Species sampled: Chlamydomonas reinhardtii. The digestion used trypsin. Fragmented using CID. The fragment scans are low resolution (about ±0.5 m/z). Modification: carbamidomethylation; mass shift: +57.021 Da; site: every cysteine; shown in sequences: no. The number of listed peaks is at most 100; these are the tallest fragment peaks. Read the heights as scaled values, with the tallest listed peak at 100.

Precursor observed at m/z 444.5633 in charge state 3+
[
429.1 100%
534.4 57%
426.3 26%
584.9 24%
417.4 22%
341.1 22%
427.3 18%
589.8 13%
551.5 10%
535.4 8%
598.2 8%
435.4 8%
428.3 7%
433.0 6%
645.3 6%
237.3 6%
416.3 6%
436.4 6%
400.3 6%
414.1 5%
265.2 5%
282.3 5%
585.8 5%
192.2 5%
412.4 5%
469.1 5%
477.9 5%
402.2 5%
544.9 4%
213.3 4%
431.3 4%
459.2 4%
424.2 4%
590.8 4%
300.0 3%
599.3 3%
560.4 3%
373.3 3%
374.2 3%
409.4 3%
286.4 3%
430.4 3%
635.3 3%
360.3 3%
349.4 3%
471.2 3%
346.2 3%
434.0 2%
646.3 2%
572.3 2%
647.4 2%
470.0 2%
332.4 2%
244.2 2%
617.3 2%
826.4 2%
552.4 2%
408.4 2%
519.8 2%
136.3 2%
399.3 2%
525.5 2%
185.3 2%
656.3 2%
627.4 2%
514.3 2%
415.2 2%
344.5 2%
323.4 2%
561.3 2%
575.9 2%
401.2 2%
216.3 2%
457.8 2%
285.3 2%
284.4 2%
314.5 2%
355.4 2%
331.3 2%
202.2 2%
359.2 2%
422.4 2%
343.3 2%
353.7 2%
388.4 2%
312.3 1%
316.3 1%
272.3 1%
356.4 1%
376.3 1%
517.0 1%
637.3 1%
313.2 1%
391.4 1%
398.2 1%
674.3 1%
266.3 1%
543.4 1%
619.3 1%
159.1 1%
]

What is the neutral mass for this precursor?
1330.668 Da; that is (m/z − 1.00728) times 3.

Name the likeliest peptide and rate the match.
YTIQEVWGAHK
Chance of being right: 0.99

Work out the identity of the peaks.
265.2 (b2), 412.4 (y4), 534.4 (y9++), 635.3 (b5)

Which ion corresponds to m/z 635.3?
m/z 635.3 represents b5, namely the first 5 residues (YTIQE), charge 1+.